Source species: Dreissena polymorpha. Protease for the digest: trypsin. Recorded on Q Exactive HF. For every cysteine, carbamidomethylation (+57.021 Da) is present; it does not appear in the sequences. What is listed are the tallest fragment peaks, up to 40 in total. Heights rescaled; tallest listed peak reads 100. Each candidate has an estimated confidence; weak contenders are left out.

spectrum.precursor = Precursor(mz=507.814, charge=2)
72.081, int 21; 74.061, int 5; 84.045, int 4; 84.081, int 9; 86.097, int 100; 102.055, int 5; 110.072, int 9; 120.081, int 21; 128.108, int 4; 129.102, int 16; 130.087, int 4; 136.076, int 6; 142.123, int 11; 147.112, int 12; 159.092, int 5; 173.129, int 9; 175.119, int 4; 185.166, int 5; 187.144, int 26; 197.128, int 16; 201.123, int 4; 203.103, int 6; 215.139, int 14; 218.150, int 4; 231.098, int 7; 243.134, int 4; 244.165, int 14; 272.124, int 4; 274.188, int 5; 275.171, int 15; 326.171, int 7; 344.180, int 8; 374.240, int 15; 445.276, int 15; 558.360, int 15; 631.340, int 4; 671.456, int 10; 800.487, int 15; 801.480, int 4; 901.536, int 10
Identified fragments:
* 72.081 = imm(V)
* 74.061 = imm(T)
* 84.045 = imm(E-H2O)
* 84.081 = imm(K-NH3)
* 86.097 = imm(L/I)
* 102.055 = imm(E)
* 129.102 = y1-H2O
* 130.087 = y1-NH3
* 147.112 = y1
* 187.144 = a2
* 197.128 = b2-H2O
* 201.123 = y2-NH3
* 203.103 = int(TE-CO)
* 215.139 = b2
* 218.150 = y2
* 231.098 = int(TE)
* 243.134 = int(EI)
* 275.171 = y3
* 326.171 = b3-H2O
* 344.180 = b3
* 374.240 = y4
* 445.276 = y5
* 558.360 = y6
* 800.487 = y8
* 901.536 = y9
Top hit: ITEIIAVGAK [99%]
Calculated mass: 1013.6121 Da; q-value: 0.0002; From protein: Beta-ureidopropionase (DPMN_001585, A0A9D4RQZ1); Position in protein: 99-108; Protein's organism: Dreissena polymorpha